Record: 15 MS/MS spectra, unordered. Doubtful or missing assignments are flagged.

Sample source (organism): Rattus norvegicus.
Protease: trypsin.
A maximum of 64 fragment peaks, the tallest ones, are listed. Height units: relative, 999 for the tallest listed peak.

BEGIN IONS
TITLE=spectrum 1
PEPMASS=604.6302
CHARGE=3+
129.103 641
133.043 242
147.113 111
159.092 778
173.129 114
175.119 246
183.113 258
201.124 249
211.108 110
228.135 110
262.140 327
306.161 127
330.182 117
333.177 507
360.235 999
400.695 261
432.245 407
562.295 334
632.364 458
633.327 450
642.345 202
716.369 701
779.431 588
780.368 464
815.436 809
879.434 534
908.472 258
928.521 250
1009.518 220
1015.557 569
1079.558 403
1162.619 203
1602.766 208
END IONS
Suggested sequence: LNGDWFSIVM(ox)ASDK(cam)R, 75%
Ion assignments:
imm W: 159.092
y1: 175.119
b2-NH3: 211.108
b2: 228.135
y2: 360.235
y4: 562.295
y5: 633.327
y6-CH4SO: 716.369
y6: 780.368
y7-CH4SO: 815.436
y7: 879.434
y8-CH4SO: 928.521
y9-CH4SO: 1015.557
y9: 1079.558
y10-CH4SO: 1162.619

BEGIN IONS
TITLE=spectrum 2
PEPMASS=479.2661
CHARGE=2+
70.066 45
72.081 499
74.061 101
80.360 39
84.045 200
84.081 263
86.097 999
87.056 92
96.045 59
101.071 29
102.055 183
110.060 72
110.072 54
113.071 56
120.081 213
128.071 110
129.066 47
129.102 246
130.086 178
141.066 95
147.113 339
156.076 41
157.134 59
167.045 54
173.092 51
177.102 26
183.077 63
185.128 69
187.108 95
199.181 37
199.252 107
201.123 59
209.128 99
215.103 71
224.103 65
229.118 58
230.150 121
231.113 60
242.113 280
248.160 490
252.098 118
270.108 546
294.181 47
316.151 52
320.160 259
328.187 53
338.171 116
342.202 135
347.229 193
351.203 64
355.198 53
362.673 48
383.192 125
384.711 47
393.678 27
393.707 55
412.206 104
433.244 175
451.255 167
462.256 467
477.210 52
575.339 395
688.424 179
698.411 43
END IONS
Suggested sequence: (+26)-ENIIDVTK, 90%
Calculated monoisotopic mass: 956.5179 Da | Intensity explained: 72% | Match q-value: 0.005
Ion assignments:
imm V: 72.081
imm T: 74.061
imm E-H2O: 84.045
imm K-NH3: 84.081
imm L/I: 86.097
imm N: 87.056
imm E: 102.055
a1: 128.071
y1-H2O: 129.102
y1-NH3: 130.086
y1: 147.113
DV-CO internal: 187.108
VT internal: 201.123
DV internal: 215.103
ID internal: 229.118
y2-H2O: 230.150
a2: 242.113
y2: 248.160
b2-H2O: 252.098
b2: 270.108
DVT internal: 316.151
IDV internal: 328.187
IID internal: 342.202
y3: 347.229
a3: 355.198
b3: 383.192
y4: 462.256
y5: 575.339
y6: 688.424

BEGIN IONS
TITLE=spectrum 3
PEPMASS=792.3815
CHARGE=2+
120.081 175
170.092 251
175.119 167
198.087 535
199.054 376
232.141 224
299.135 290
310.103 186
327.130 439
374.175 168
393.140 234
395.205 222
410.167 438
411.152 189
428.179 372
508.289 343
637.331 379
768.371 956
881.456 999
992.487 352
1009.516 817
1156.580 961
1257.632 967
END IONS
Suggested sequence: (+26)-NGETFQLMELYGR, 85%
Calculated monoisotopic mass: 1582.7450 Da | Intensity explained: 94% | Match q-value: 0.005
Ion assignments:
imm F: 120.081
a2: 170.092
y1: 175.119
b2: 198.087
y2: 232.141
a3: 299.135
b3-NH3: 310.103
b3: 327.130
LME internal: 374.175
y3: 395.205
b4-H2O: 410.167
b4-NH3: 411.152
b4: 428.179
y4: 508.289
y5: 637.331
y6: 768.371
y7: 881.456
y8-NH3: 992.487
y8: 1009.516
y9: 1156.580
y10: 1257.632

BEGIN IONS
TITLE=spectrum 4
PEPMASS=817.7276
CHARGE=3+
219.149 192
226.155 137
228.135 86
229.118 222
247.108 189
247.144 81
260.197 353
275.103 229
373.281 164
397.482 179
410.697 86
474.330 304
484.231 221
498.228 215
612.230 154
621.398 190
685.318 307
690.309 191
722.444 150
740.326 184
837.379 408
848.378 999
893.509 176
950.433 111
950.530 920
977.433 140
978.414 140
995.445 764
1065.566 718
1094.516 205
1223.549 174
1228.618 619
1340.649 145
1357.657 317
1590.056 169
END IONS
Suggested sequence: (cam)-TPKDGEYFVEYDGGNTFTILK, 20% / TPKD(cam)GEYFVEYDGGNTFTILK, 20% / TPK(cam)DGEYFVEYDGGNTFTILK, 15% / TPKDGE(cam)YFVEYDGGNTFTILK, 10%
Ion assignments (best match):
FV-CO internal: 219.149
PK internal: 226.155
a2: 228.135
VE internal: 229.118
FV internal: 247.144
y2: 260.197
y3: 373.281
y4: 474.330
b8++: 498.228
y5: 621.398
b6: 685.318
PKDGEY internal: 690.309
y6: 722.444
b7: 848.378
y8: 893.509
y9: 950.530
b8-H2O: 977.433
b8-NH3: 978.414
b8: 995.445
y10: 1065.566
b9: 1094.516
b10: 1223.549
y11: 1228.618
y12-NH3: 1340.649
y12: 1357.657

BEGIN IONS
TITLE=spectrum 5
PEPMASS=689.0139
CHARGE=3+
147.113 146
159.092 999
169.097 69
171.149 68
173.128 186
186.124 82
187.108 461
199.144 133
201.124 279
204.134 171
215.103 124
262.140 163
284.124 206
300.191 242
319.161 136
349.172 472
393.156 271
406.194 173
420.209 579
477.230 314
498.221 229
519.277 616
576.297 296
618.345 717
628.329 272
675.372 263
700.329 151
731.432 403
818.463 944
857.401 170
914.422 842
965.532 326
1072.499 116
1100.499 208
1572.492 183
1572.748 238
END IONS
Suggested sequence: DVD(cam)KLNGDWFSIVVASDK, 35% / DVDK(cam)LNGDWFSIVVASDK, 30%
Ion assignments (best match):
y1: 147.113
imm W: 159.092
VV-CO internal: 171.149
SI-CO internal: 173.128
a2: 187.108
VV internal: 199.144
SI internal: 201.124
b2: 215.103
y2: 262.140
SIV internal: 300.191
y3: 349.172
y4: 420.209
b4-NH3: 498.221
y5: 519.277
y6: 618.345
b5: 628.329
y7: 731.432
y8: 818.463
b8: 914.422
y9: 965.532
a9: 1072.499
b9: 1100.499

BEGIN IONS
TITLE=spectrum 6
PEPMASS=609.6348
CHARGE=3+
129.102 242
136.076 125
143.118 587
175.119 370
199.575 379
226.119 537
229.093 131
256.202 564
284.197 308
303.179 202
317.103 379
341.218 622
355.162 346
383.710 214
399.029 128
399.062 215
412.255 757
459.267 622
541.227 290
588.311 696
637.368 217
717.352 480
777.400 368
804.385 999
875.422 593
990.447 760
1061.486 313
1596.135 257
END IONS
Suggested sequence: (cam)-LLGAPQEADASEEGVQR, 70%
Ion assignments:
a1: 143.118
y1: 175.119
PQ internal: 226.119
a2: 256.202
b2: 284.197
y2: 303.179
b3: 341.218
PQE internal: 355.162
b4: 412.255
y4: 459.267
PQEAD internal: 541.227
y5: 588.311
b6: 637.368
y6: 717.352
y7: 804.385
y8: 875.422
y9: 990.447
y10: 1061.486

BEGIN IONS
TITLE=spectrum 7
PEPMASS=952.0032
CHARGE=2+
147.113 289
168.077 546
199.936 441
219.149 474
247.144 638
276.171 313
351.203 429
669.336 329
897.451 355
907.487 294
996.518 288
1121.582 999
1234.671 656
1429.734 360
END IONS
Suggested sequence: VFVEH(cam)IDVLENSLGFK, 30% / VFVE(cam)HIDVLENSLGFK, 10%
Ion assignments (best match):
y1: 147.113
a2: 219.149
b2: 247.144
y2-H2O: 276.171
y3: 351.203
b5: 669.336
b7: 897.451
y8: 907.487
b8: 996.518
y10: 1121.582
y11: 1234.671

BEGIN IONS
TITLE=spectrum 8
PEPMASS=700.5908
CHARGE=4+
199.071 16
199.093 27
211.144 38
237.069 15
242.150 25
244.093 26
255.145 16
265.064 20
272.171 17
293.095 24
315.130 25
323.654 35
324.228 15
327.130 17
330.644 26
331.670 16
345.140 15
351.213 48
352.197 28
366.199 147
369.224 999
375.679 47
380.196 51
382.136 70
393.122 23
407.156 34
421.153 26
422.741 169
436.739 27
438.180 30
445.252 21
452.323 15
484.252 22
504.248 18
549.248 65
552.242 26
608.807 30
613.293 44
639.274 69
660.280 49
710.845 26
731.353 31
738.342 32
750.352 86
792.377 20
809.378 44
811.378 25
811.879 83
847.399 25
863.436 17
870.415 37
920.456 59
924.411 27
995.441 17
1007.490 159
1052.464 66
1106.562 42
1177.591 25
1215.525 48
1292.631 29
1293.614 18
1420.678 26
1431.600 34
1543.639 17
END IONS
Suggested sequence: no reliable match

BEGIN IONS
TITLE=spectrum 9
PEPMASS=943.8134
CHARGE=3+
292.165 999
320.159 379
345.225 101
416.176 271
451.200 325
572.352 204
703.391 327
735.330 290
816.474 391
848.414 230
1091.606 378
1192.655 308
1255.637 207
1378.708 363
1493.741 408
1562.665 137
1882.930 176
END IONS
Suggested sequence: (cam)-YVMFHLVNFKDGETFQLMNLLGR, 70%
Ion assignments:
a2: 292.165
b2: 320.159
y3: 345.225
MFH internal: 416.176
b3: 451.200
y5: 572.352
y6: 703.391
b5: 735.330
y7: 816.474
b6: 848.414
y9: 1091.606
y10: 1192.655
y21++: 1255.637
y12: 1378.708
y13: 1493.741
y16: 1882.930

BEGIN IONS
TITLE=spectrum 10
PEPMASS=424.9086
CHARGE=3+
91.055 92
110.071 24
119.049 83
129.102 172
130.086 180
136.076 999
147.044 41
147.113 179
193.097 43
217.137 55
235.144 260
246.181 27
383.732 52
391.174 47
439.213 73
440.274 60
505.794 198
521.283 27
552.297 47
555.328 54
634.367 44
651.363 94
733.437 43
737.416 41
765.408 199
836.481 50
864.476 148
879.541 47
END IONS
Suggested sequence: YVMIH(cam)LVNVK, 70%
Ion assignments:
imm H: 110.071
y1-H2O: 129.102
y1-NH3: 130.086
imm Y: 136.076
y1: 147.113
a2: 235.144
y2: 246.181
y6++: 383.732
MIH(cam) internal: 439.213
y7++: 440.274
y8++: 505.794
H(cam)LVN internal: 521.283
MIH(cam)L internal: 552.297
y9++: 555.328
y7: 879.541

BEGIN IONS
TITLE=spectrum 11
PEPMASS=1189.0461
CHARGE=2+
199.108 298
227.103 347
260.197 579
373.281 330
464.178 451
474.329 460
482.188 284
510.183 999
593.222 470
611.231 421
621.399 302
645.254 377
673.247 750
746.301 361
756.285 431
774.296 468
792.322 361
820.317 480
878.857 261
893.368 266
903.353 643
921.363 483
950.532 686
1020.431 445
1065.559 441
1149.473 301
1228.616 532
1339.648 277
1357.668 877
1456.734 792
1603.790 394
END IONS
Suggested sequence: TPED(-h2o)GEYFVEYDGGNTFTILK, 60% / TPE(-h2o)DGEYFVEYDGGNTFTILK, 20% / TPEDGE(-h2o)YFVEYDGGNTFTILK, 5%
Ion assignments (best match):
b2: 199.108
PE internal: 227.103
y2: 260.197
y3: 373.281
b5-H2O: 464.178
y4: 474.329
b5: 482.188
PED(-h2o)GE internal: 510.183
b6-H2O: 593.222
b6: 611.231
y5: 621.399
PED(-h2o)GEY internal: 673.247
a7: 746.301
b7-H2O: 756.285
b7: 774.296
a8: 893.368
b8-H2O: 903.353
b8: 921.363
y9: 950.532
b9: 1020.431
y10: 1065.559
b10: 1149.473
y11: 1228.616
y12-H2O: 1339.648
y12: 1357.668
y13: 1456.734
y14: 1603.790

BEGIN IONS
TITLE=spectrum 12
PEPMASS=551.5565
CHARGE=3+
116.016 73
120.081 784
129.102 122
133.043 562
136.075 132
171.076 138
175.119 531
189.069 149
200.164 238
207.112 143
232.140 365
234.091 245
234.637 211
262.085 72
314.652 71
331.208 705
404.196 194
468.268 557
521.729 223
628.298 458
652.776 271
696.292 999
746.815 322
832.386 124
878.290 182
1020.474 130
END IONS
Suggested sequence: C(cam)TSFDSTGFC(cam)HVGR with a sodium ion in place of a proton (+21.982 Da) (unlocalised), 90%
Species: Rattus norvegicus
Ion assignments:
imm F: 120.081
a1: 133.043
y1: 175.119
y2: 232.140
a2: 234.091
y4++: 234.637
b2: 262.085
y5++: 314.652
y3: 331.208
y4: 468.268
y5: 628.298
y11++: 652.776
y12++: 696.292
y13++: 746.815
y7: 832.386
b8: 878.290
y9: 1020.474

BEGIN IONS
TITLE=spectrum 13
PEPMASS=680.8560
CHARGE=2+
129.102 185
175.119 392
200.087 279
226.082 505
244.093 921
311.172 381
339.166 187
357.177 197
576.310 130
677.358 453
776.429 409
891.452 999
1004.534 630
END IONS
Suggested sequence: ENIIDVTKTD(cam)R, 40% / ENIIDVTK(cam)TDR, 30%
Ion assignments (best match):
y1: 175.119
b2-H2O: 226.082
b2: 244.093
b3-H2O: 339.166
b3: 357.177
y4: 576.310
y5: 677.358
y6: 776.429
y7: 891.452
y8: 1004.534

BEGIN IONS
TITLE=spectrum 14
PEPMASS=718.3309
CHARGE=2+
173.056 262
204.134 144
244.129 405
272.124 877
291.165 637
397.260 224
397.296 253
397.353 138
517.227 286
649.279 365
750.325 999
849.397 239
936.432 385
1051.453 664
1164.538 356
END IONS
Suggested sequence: not identified

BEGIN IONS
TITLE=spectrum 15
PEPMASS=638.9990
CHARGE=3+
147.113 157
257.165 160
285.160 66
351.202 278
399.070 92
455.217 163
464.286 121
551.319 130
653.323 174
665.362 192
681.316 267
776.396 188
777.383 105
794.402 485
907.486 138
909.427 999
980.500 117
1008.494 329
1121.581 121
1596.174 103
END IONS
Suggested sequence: FFVQHIDVLENSLGFK + a sodium ion in place of a proton (+21.982 Da) (site open), 90%
Species: Rattus norvegicus
Ion assignments:
y1: 147.113
y3: 351.202
b7++: 455.217
y4: 464.286
y5: 551.319
y6: 665.362
y7-H2O: 776.396
y7-NH3: 777.383
y7: 794.402
y8: 907.486
b7: 909.427
a8: 980.500
b8: 1008.494
b9: 1121.581